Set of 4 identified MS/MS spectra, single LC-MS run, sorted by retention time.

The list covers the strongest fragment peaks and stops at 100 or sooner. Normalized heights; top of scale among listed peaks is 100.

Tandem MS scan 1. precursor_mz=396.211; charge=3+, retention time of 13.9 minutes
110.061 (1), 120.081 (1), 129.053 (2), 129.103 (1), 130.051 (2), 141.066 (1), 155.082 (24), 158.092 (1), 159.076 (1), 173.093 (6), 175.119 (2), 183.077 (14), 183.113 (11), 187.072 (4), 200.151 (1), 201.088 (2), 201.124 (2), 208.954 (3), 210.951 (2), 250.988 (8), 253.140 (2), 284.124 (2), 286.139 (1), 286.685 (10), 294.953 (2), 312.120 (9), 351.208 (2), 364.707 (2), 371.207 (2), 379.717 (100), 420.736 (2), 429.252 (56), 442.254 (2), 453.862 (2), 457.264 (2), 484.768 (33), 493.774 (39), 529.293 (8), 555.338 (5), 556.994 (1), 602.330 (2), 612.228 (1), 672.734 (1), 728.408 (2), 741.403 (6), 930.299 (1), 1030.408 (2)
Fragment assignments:
175.119 y1
286.685 y4++
351.208 y5++
379.717 y6++
429.252 y7++
493.774 y8++
529.293 y9++
201.088 b2
158.092 y1-NH3
442.254 y3-NH3
555.338 y4-NH3
741.403 y6-NH3
371.207 y6-NH3++
420.736 y7-NH3++
484.768 y8-H2O++
183.077 b2-H2O
312.120 b3-H2O
173.093 a2
159.076 int GE-CO
187.072 int GE
286.139 int EVG
Best match: EAEVGELQRR - very strong

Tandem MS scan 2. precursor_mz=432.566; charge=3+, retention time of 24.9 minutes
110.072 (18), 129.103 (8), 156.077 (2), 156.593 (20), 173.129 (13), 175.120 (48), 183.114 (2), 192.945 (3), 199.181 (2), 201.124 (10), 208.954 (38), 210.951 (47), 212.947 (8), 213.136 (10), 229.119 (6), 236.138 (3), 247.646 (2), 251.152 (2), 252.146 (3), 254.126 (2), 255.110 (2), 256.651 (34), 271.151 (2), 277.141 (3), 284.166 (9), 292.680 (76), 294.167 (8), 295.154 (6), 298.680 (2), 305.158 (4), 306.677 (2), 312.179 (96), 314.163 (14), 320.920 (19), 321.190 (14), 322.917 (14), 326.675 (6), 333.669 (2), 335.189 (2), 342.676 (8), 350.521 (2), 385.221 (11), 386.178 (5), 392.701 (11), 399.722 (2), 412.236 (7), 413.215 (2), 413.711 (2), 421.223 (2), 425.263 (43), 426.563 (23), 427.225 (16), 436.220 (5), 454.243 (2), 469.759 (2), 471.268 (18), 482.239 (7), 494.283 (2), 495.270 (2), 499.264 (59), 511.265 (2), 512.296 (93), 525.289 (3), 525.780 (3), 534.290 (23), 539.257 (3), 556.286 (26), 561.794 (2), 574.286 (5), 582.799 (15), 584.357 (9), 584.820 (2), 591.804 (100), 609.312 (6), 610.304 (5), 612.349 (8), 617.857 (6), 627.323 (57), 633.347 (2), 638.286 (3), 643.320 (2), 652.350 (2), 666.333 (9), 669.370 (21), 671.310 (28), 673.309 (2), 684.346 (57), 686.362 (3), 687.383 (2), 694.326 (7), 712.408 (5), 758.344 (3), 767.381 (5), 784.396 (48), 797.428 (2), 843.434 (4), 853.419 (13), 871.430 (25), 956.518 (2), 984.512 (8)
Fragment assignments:
175.120 y1
312.179 y2
156.593 y2++
425.263 y3
213.136 y3++
512.296 y4
256.651 y4++
627.323 y5
314.163 y5++
684.346 y6
342.676 y6++
797.428 y7
534.290 y9++
591.804 y10++
229.119 b2
385.221 b3
499.264 b4
612.349 b5
306.677 b5++
669.370 b6
335.189 b6++
784.396 b7
392.701 b7++
871.430 b8
436.220 b8++
984.512 b9
294.167 y2-H2O
295.154 y2-NH3
494.283 y4-H2O
495.270 y4-NH3
247.646 y4-H2O++
609.312 y5-H2O
305.158 y5-H2O++
666.333 y6-H2O
333.669 y6-H2O++
525.289 y9-H2O++
525.780 y9-NH3++
582.799 y10-H2O++
482.239 b4-NH3
652.350 b6-NH3
326.675 b6-NH3++
853.419 b8-H2O
201.124 a2
471.268 a4
584.357 a5
843.434 a8
956.518 a9
426.563 prec-H2O+++
251.152 int LH
271.151 int RN
386.178 int DRN
110.072 H immonium
Best match: LDRNLGDSLHR - very strong

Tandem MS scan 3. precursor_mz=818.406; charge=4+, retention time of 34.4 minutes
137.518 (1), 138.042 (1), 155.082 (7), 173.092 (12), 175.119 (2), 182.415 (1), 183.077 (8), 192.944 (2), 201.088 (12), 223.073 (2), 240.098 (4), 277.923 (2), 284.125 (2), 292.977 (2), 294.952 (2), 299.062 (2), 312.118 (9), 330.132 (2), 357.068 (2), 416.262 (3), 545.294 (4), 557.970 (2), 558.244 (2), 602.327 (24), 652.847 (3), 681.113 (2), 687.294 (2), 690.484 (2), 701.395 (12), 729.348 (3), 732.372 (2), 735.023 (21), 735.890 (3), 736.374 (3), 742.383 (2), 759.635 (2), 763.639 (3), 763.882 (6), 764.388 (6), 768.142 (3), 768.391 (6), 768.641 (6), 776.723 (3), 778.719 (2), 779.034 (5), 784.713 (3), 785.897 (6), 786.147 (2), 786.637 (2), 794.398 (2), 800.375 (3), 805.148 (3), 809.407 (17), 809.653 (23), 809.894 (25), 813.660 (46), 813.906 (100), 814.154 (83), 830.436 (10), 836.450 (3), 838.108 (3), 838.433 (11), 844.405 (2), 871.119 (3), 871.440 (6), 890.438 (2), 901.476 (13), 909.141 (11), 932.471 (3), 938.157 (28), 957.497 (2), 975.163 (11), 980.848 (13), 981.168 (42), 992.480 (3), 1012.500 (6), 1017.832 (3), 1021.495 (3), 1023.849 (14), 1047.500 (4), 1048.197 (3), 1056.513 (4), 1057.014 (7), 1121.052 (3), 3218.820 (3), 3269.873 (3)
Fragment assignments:
175.119 y1
416.262 y3
545.294 y4
602.327 y5
701.395 y6
830.436 y7
901.476 y8
776.723 y19+++
838.108 y21+++
871.119 y22+++
909.141 y23+++
938.157 y24+++
980.848 y25+++
1023.849 y26+++
768.142 y26++++
785.897 y27++++
201.088 b2
330.132 b3
800.375 b14++
992.480 b17++
1056.513 b18++
1012.500 y9-H2O
183.077 b2-H2O
312.118 b3-H2O
1047.500 b18-H2O++
173.092 a2
813.660 prec-H2O++++
813.906 prec-NH3++++
768.391 y26++++ isotope
768.641 y26++++ 2nd isotope
786.147 y27++++ isotope
814.154 prec-NH3++++ isotope
1057.014 b18++ isotope
Best match: EAEQSNVALQREEDRVEQKEAEVGELQR via the M+1 peak - strong; alternatively EAEQSNVALQREEDRVEQ[+0.9840]KEAEVGELQR - very weak

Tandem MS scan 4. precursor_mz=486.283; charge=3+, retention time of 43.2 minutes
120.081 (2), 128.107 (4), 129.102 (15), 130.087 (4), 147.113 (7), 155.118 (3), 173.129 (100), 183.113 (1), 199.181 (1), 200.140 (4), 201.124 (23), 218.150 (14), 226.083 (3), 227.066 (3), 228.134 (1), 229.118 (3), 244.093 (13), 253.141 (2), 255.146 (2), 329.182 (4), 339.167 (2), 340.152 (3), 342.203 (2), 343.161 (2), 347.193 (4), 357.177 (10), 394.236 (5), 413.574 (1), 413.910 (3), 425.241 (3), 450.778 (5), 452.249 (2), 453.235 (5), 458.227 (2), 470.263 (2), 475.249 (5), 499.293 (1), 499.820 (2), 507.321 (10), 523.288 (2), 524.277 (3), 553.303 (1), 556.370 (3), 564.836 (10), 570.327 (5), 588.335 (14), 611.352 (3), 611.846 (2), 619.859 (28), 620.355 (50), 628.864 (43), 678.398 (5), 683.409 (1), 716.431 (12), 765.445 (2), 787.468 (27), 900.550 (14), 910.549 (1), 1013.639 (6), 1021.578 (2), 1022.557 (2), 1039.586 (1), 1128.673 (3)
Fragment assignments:
147.113 y1
218.150 y2
347.193 y3
475.249 y4
588.335 y5
716.431 y6
787.468 y7
394.236 y7++
900.550 y8
450.778 y8++
1013.639 y9
507.321 y9++
1128.673 y10
564.836 y10++
628.864 y11++
678.398 y12++
201.124 b2
329.182 b3
620.355 b11++
129.102 y1-H2O
130.087 y1-NH3
200.140 y2-H2O
458.227 y4-NH3
570.327 y5-H2O
619.859 y11-H2O++
183.113 b2-H2O
173.129 a2
228.134 int VQ
229.118 int DL
244.093 int QD
342.203 int DLL
343.161 int VQD
357.177 int QDL
470.263 int QDLL
Best match: TVQDLLAKLQEAK - very strong

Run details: The sample is from Homo sapiens. Protease for the digest: trypsin. Dissociation method: HCD.